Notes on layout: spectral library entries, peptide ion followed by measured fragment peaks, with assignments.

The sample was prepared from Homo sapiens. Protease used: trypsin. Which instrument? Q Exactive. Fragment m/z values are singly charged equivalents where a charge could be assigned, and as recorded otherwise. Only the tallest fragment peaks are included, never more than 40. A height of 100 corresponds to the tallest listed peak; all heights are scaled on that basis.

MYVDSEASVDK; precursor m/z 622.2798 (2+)
147.111 <2> (y(1))
148.074 <1>
173.000 <2>
173.128 <4>
175.118 <3>
199.107 <4>
201.122 <3>
209.103 <4>
216.097 <2>
222.094 <14>
227.101 <3>
235.143 <3>
246.156 <3>
248.159 <8>
258.108 <2>
262.137 <3> (y(2))
267.115 <75> (a(2))
295.109 <22> (b(2))
321.435 <2>
368.168 <2>
448.238 <8> (y(4))
513.265 <2>
519.274 <3> (y(5))
560.277 <35>
613.802 <4>
652.389 <3>
659.346 <16>
735.349 <14> (y(7))
772.420 <3>
816.456 <9>
850.376 <37> (y(8))
945.494 <9>
949.443 <57> (y(9))
1042.551 <100>
1062.812 <3>
1112.506 <17> (y(10))
Probability correct: 0.99

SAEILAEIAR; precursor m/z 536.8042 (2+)
143.117 <9>
147.112 <3>
149.044 <3>
159.076 <42> (b(2))
159.089 <3>
166.085 <5>
167.054 <12>
173.091 <5> (internal-AE-CO)
175.118 <15> (y(1))
197.127 <4>
199.180 <3>
200.138 <3>
201.086 <11> (internal-AE)
215.138 <9> (internal-EI-CO)
223.106 <4>
233.164 <3>
239.093 <4>
243.132 <5> (internal-EI)
288.117 <61> (b(3))
299.060 <87>
314.169 <5> (internal-AEI)
344.975 <3>
359.027 <10>
359.238 <9> (y(3))
373.208 <4> (a(4))
401.203 <11> (b(4))
415.033 <31>
458.258 <3>
488.277 <16> (y(4))
518.253 <3>
559.318 <76> (y(5))
659.375 <3>
672.401 <100> (y(6))
698.297 <3>
735.837 <4>
746.421 <3>
772.445 <6>
785.486 <41> (y(7))
914.520 <36> (y(8))
978.903 <3>
Probability correct: 0.99

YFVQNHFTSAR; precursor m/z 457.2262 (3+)
147.113 <30>
157.133 <9>
171.112 <16>
175.119 <31> (y(1))
185.128 <8>
199.180 <8>
216.097 <9>
219.149 <22>
228.134 <21> (internal-VQ)
229.155 <9>
231.112 <26>
244.165 <26>
283.144 <100> (a(2))
284.197 <8>
303.179 <30>
311.138 <22> (b(2))
359.684 <23> (y(6)++)
416.707 <8> (y(7)++)
417.205 <15> (y(4)-NH3)
434.235 <47> (y(4))
463.220 <20>
471.731 <32> (y(8)-H2O++)
473.217 <16> (internal-HFTS)
474.208 <8>
517.270 <31>
581.302 <84> (y(5))
630.358 <37>
636.281 <21>
638.351 <28>
718.364 <40> (y(6))
730.422 <22>
743.441 <16>
814.483 <16>
832.403 <74> (y(7))
895.465 <70>
943.440 <63> (y(8)-NH3)
960.464 <48> (y(8))
1042.510 <20> (y(9)-NH3)
1059.532 <95> (y(9))
1206.604 <59> (y(10))
Probability correct: 0.99

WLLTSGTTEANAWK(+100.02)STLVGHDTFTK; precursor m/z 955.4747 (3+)
159.091 <35> (imm. W)
200.143 <11>
215.138 <5> (internal-LT)
255.148 <37>
272.175 <100> (a(2))
283.143 <6>
300.169 <87> (b(2))
329.148 <9>
413.253 <9> (b(3))
496.282 <10> (y(4))
611.306 <9> (y(5))
635.195 <10>
805.379 <60> (y(7))
904.446 <18> (y(8))
938.455 <5> (y(16)++)
1003.489 <5>
1017.535 <14> (y(9))
1050.600 <16>
1104.038 <6> (y(19)++)
1104.522 <6>
1118.573 <12> (y(10))
1177.550 <9>
1205.611 <61> (y(11))
1207.640 <5>
1209.064 <5>
1218.085 <5> (y(22)-NH3++)
1218.569 <6>
1274.613 <11> (y(23)-NH3++)
1284.105 <22>
1433.708 <41> (y(12))
1619.795 <34> (y(13))
1621.824 <6>
1690.841 <11> (y(14))
2106.021 <20> (y(18))
2264.078 <29> (y(20))
2333.067 <9> (y(21)-H2O)
2351.126 <67> (y(21))
2452.161 <63> (y(22))
2453.133 <32> (b(22)-NH3)
2565.246 <76> (y(23))
Probability correct: 0.90